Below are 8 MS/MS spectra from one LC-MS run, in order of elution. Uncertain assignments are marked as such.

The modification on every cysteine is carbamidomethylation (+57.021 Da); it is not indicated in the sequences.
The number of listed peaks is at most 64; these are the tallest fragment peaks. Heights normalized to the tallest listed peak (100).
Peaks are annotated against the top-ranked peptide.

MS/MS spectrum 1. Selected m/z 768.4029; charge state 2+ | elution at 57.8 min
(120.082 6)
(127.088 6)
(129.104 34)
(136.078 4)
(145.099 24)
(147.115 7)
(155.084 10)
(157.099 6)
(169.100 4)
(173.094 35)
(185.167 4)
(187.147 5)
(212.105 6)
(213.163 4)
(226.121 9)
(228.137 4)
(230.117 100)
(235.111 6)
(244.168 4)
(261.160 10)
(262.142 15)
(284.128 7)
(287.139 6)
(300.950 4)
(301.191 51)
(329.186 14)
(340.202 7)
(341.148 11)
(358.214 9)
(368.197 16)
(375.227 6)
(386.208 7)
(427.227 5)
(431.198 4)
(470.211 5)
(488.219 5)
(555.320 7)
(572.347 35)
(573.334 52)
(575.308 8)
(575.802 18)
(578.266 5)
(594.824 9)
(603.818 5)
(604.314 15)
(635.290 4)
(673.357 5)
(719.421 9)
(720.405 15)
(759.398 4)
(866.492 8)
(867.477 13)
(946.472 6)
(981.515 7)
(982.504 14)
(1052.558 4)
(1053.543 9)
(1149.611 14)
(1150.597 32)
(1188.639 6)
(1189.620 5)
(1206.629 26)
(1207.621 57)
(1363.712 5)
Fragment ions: 147.12 = y1 +K, 262.14 = y2 +N[Deamidated], 375.23 = y3 +L, 573.33 = y5 +PT, 720.41 = y6 +F, 867.48 = y7 +F, 982.50 = y8 +D, 1053.54 = y9 +A, 1150.60 = y10 +P, 575.80 = y10^2, 1207.62 = y11 +G, 604.31 = y11^2, 1363.71 = y13 +GV, 173.09 = b2 +TA, 230.12 = b3 +G, 329.19 = b4 +V, 386.21 = b5 +G, 129.10 = y1-18, 555.32 = y5-18, 1189.62 = y11-18, 673.36 = y13-18^2, 155.08 = b2-18, 212.11 = b3-18, 368.20 = b5-18, 145.10 = a2, 301.19 = a4, 358.21 = a5, 759.40 = precursor-18^2, 157.10 = GV internal, 169.10 = PA internal, 226.12 = GPA internal, 228.14 = AGV internal, 284.13 = PAD internal, 341.15 = GPAD internal, 427.23 = PTLN[Deamidated] internal, 431.20 = PADF internal, 120.08 = imm F
Call: TAGVGPADFFPTLN[Deamidated]K
Confidence in the match: 0.98
Modifications: deamidation on N14; Chemical formula: C71H106N16O22; Calculated monoisotopic mass: 1534.7668 Da; Precursor mass error: +15.9 ppm; Residues the ladder does not order: T1-A2, P11-T12

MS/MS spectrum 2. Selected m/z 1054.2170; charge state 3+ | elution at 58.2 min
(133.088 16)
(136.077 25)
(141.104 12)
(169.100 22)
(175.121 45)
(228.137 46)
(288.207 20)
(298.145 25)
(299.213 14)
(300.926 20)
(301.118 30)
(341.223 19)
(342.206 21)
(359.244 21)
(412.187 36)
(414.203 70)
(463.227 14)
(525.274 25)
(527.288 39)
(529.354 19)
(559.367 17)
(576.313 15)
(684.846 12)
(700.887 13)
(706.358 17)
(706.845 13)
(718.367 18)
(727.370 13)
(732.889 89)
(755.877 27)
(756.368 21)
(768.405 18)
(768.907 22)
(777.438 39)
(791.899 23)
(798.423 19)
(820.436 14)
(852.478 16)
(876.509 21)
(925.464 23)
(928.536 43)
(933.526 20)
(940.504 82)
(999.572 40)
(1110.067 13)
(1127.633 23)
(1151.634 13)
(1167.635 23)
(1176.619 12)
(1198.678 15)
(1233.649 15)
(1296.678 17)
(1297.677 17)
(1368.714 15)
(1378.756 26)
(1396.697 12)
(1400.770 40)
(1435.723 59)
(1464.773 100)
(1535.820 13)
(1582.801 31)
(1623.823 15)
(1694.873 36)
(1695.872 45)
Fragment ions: 175.12 = y1 +R, 288.21 = y2 +I, 359.24 = y3 +A, 559.37 = y5 +SL, 777.44 = y7 +AM[Oxidation], 940.50 = y8 +Y, 1167.64 = y10 +NI, 1296.68 = y11 +E, 1464.77 = y13 +PA, 732.89 = y13^2, 1535.82 = y14 +A, 768.41 = y14^2, 228.14 = b3 +VAG, 820.44 = b8, 933.53 = b9 +I, 1176.62 = b12 +GDA, 1233.65 = b13 +G, 1396.70 = b14 +Y, 727.37 = b15^2 +G, 755.88 = b16^2 +G, 1623.82 = b17 +L, 1694.87 = b18 +A, 1110.07 = b23^2, 876.51 = y8-64, 1400.77 = y13-64, 700.89 = y13-64^2, 1435.72 = b15-18, 718.37 = b15-18^2, 1368.71 = a14, 141.10 = AP-28 internal, 169.10 = AP internal, 298.15 = PAE internal, 301.12 = GDAG internal, 412.19 = PAEN internal, 525.27 = PAENI internal, 136.08 = imm Y, 768.91 = y14^2 iso1, 1297.68 = y11 iso1, 1695.87 = b18 iso1
Call: VAGVDIQHIGDAGYGGLAPAENIYAM[Oxidation]SLAIR selected as M+2
Confidence in the match: 0.99
Modifications: oxidation on M26; Chemical formula: C139H220N38O44S; Calculated monoisotopic mass: 3157.5866 Da; Residues the ladder does not order: V1-G3, V4-H8, G10-A12, P19-A20, N22-I23, A25-M26, S27-L28

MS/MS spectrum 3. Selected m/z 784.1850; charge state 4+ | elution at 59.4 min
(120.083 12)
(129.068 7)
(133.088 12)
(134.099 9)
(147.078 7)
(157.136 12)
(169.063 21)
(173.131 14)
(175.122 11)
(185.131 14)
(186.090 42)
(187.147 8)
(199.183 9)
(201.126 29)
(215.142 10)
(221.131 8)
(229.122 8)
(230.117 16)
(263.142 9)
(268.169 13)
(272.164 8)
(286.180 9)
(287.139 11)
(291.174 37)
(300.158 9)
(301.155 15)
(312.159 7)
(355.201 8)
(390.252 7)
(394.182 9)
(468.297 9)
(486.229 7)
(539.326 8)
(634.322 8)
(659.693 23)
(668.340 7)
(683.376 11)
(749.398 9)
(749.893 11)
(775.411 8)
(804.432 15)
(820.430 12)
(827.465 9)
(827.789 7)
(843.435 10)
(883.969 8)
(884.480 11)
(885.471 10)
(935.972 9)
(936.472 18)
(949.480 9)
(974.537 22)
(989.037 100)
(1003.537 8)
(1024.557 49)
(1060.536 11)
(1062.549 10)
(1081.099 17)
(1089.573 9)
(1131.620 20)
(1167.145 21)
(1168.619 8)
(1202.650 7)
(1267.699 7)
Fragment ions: 175.12 = y1 +R, 390.25 = y3 +SK, 634.32 = y5 +ED, 804.43 = y7 +GL, 974.54 = y9 +GL, 1089.57 = y10 +D, 1202.65 = y11 +I, 883.97 = y16^2, 989.04 = y18^2 +PL, 659.69 = y18^3, 1024.56 = y19^2 +A, 683.38 = y19^3, 1081.10 = y20^2 +L, 1131.62 = y21^2 +T, 1167.15 = y22^2 +A, 186.09 = b2 +GQ, 287.14 = b3 +T, 169.06 = b2-17, 668.34 = b7-18, 157.14 = AL-28 internal, 173.13 = LS-28 internal, 185.13 = AL internal, 187.15 = TL-28 internal, 201.13 = LS internal, 215.14 = TL internal, 229.12 = ID internal, 230.12 = QT internal, 268.17 = PLG internal, 272.16 = ALS internal, 286.18 = IAT internal, 300.16 = LGE internal, 301.16 = TQA internal
Call: GQTQALSIATLAPLGEHQIIDGLGLEDSKR selected as M+2
Confidence in the match: 0.99
Modifications: none; Chemical formula: C135H227N39O46; Calculated monoisotopic mass: 3130.6622 Da; Residues the ladder does not order: G1-Q2, Q4-I8, P13-L14, G15-I19, G22-L23, G24-L25, E26-D27, S28-K29

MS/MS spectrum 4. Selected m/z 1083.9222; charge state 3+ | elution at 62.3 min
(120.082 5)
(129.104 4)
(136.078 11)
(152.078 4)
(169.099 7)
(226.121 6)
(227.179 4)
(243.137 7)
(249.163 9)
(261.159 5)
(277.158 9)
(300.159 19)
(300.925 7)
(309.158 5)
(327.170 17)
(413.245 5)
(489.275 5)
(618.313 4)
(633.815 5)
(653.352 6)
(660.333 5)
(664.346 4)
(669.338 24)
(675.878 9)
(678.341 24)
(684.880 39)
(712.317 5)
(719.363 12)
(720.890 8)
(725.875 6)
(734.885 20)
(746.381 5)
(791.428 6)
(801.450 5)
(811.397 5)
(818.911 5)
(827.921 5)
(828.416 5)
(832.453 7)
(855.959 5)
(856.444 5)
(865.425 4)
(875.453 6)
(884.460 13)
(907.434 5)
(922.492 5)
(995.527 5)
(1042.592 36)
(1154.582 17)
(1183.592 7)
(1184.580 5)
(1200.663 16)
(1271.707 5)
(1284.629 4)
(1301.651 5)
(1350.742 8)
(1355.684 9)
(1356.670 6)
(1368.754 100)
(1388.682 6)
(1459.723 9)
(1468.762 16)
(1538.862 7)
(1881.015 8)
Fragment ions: 261.16 = y2 +NK, 489.28 = y4 +DI, 618.31 = y5 +E, 719.36 = y6 +T, 832.45 = y7 +L, 1042.59 = y9 +PL, 1200.66 = y11 +GT, 1271.71 = y12 +A, 1368.75 = y13 +P, 684.88 = y13^2, 1538.86 = y15 +GL, 277.16 = b2 +YL, 1183.59 = b12, 1284.63 = b13 +T, 1355.68 = b14 +A, 678.34 = b14^2, 1468.76 = b15 +I, 734.89 = b15^2, 791.43 = b16^2 +I, 884.46 = b18^2 +EG, 1881.02 = b19 +L, 129.10 = y1-18, 1350.74 = y13-18, 675.88 = y13-18^2, 633.82 = b13-18^2, 669.34 = b14-18^2, 725.88 = b15-18^2, 875.45 = b18-18^2, 249.16 = a2, 169.10 = PA internal, 226.12 = PAG internal, 227.18 = II internal, 243.14 = IE internal, 300.16 = IEG internal, 327.17 = PAGT internal, 413.25 = IIEG internal, 136.08 = imm Y
Call: YLTAGESHGPGLTAIIEGLPAGTPLLTEDINK selected as M+1
Confidence in the match: 0.99
Modifications: none; Chemical formula: C145H234N36O48; Calculated monoisotopic mass: 3247.6976 Da; Residues the ladder does not order: Y1-L2, T3-L12, G22-T23, P24-L25, D29-I30, N31-K32

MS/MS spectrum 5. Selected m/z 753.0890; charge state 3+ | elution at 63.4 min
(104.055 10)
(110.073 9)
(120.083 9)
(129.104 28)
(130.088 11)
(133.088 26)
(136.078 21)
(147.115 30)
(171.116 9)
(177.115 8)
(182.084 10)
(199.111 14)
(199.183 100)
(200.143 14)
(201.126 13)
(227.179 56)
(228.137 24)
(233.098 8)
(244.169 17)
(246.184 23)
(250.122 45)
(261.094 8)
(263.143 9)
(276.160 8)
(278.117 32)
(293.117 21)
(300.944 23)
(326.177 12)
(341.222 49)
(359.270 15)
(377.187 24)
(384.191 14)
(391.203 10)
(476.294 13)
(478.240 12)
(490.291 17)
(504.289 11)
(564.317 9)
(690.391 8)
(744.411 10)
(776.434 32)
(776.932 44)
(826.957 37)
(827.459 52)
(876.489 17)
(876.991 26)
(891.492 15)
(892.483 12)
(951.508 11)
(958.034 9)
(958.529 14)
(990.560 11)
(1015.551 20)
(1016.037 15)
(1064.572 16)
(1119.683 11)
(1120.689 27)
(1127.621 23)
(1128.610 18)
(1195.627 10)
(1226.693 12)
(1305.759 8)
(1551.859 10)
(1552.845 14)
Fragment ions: 147.12 = y1 +K, 246.18 = y2 +V, 359.27 = y3 +I, 891.49 = y8, 990.56 = y9 +V, 1127.62 = y10 +H, 564.32 = y10^2, 1226.69 = y11 +V, 1551.86 = y14 +PDI, 776.43 = y14^2, 826.96 = y15^2 +T, 876.49 = y16^2 +V, 958.03 = y17^2 +Y, 227.18 = b2 +LL, 341.22 = b3 +N, 504.29 = b4 +Y, 129.10 = y1-18, 130.09 = y1-17, 199.18 = a2, 476.29 = a4, 171.12 = TP-28 internal, 199.11 = TP internal, 200.14 = LN-28 internal, 201.13 = VT internal, 228.14 = LN internal, 250.12 = NY-28 internal, 263.14 = YV internal, 278.12 = NY internal, 326.18 = PDI internal, 377.19 = NYV internal, 391.20 = LNY internal, 478.24 = NYVT internal, 104.06 = imm M, 110.07 = imm H, 136.08 = imm Y, 776.93 = y14^2 iso1, 827.46 = y15^2 iso1, 876.99 = y16^2 iso1, 958.53 = y17^2 iso1
Call: LLNYVTPDIVHVMMNGVIVK selected as M+2
Confidence in the match: 0.98
Modifications: none; Chemical formula: C103H171N25O27S2; Calculated monoisotopic mass: 2254.2218 Da; Residues the ladder does not order: P7-I9, M13-V17

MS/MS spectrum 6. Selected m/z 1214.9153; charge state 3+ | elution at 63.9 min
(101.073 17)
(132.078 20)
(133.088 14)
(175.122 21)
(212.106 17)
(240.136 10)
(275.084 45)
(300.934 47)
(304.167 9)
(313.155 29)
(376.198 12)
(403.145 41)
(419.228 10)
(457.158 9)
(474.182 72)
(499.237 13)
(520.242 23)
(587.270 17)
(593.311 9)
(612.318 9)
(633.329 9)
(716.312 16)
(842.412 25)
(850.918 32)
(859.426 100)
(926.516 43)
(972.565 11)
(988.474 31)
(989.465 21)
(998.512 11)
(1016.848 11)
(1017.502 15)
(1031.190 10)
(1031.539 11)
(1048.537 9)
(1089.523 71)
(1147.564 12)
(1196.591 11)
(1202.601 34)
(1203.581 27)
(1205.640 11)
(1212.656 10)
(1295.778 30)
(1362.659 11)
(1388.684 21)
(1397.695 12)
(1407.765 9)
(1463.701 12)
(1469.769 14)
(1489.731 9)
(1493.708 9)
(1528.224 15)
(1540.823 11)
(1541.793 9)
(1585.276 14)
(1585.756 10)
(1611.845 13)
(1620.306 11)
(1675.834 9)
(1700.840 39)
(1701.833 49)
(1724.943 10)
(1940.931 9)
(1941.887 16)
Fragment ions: 175.12 = y1 +R, 304.17 = y2 +E, 520.24 = y4 +SE, 633.33 = y5 +I, 859.43 = y7 +PE, 988.47 = y8 +E, 1089.52 = y9 +T, 1202.60 = y10 +L, 1388.68 = y11 +W, 1489.73 = y12 +T, 1700.84 = y14 +PN, 850.92 = y14^2, 1147.56 = y19^2, 1362.66 = y23^2, 1463.70 = y25^2 +MA, 1528.22 = y26^2 +E, 1620.31 = y28^2 +AI, 275.08 = b2 +NC, 403.15 = b3 +Q, 474.18 = b4 +A, 587.27 = b5 +I, 716.31 = b6 +E, 1941.89 = b17, 1585.76 = y13-18, 842.41 = y14-17^2, 457.16 = b4-17, 212.11 = PN internal, 313.16 = PNT internal, 499.24 = PNTW internal, 612.32 = PNTWL internal, 101.07 = imm Q, 1701.83 = y14 iso1
Call: NCQAIEMAAEMVHQ[Deamidated]VEVPNTWLTEPEISEER selected as M+1
Confidence in the match: 0.90
Modifications: deamidation on Q14; Chemical formula: C154H241N41O55S3; Calculated monoisotopic mass: 3640.6484 Da; Residues the ladder does not order: N1-C2, M7-A8, A9-V12, H13-V17, P18-N19, P25-E26, S28-E29

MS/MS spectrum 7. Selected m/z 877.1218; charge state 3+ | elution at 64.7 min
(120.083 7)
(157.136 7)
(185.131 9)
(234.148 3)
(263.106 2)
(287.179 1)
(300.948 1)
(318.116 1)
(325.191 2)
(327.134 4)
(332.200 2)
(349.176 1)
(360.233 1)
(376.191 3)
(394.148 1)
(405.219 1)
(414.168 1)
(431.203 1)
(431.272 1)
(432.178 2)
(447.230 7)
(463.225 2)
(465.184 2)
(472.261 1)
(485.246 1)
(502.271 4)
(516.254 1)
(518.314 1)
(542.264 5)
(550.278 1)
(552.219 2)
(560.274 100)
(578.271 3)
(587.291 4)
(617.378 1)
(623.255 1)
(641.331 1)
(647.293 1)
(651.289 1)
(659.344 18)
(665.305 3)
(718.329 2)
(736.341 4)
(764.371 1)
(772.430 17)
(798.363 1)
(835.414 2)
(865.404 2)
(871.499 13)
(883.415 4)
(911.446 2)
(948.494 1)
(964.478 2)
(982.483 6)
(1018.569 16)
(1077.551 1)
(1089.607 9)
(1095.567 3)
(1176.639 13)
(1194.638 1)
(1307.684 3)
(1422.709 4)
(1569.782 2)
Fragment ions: 349.18 = y3 +SDK
Call: GLAQTVDMAHEIGIAAAAM[Oxidation]EAIVSDK selected as M+1
Confidence in the match: 0.25
Close rivals: GLAQTVDM[Oxidation]AHEIGIAAAAMEAIVSDK selected as M+1 - 0.20

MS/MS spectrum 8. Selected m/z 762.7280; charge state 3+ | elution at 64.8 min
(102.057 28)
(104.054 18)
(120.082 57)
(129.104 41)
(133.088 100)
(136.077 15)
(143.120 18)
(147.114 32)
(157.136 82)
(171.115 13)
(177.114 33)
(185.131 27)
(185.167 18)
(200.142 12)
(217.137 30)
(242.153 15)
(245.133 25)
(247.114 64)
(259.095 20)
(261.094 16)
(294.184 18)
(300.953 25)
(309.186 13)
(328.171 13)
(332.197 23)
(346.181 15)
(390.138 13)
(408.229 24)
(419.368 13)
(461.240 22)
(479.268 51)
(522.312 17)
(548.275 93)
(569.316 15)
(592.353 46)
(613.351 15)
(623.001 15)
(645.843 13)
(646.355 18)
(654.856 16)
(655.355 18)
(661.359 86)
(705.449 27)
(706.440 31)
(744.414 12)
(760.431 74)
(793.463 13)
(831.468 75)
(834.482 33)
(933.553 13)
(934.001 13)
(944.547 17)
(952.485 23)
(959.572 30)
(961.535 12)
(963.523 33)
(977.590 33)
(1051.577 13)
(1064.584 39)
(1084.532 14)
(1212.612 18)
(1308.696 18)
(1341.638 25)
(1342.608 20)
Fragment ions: 147.11 = y1 +K, 332.20 = y3 +NA, 461.24 = y4 +E, 548.28 = y5 +S, 661.36 = y6 +L, 760.43 = y7 +V, 831.47 = y8 +A, 944.55 = y9 +I, 200.14 = b2 +AK, 952.49 = b8, 129.10 = y1-18, 390.14 = MEE internal, 102.06 = imm E, 104.05 = imm M, 120.08 = imm F
Call: AKEFSFEIMEEIAVLSENAK selected as M+1
Confidence in the match: 0.99
Modifications: none; Chemical formula: C102H161N23O34S; Calculated monoisotopic mass: 2284.1297 Da; Residues the ladder does not order: A1-K2, E3-I8, M9-E11, N18-A19

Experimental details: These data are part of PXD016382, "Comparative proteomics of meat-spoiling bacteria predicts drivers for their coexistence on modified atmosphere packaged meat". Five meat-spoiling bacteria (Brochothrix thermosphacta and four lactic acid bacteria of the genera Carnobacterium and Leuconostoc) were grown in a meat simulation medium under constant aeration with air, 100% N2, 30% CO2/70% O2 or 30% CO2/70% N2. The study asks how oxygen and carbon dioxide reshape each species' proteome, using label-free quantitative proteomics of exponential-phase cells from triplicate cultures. The sample: material: bacterial cells; medium: meat simulation medium; time: exponential growth phase. The proteins had been digested by trypsin. The fragmentation method was HCD, and the measurements were made on Q Exactive HF-X.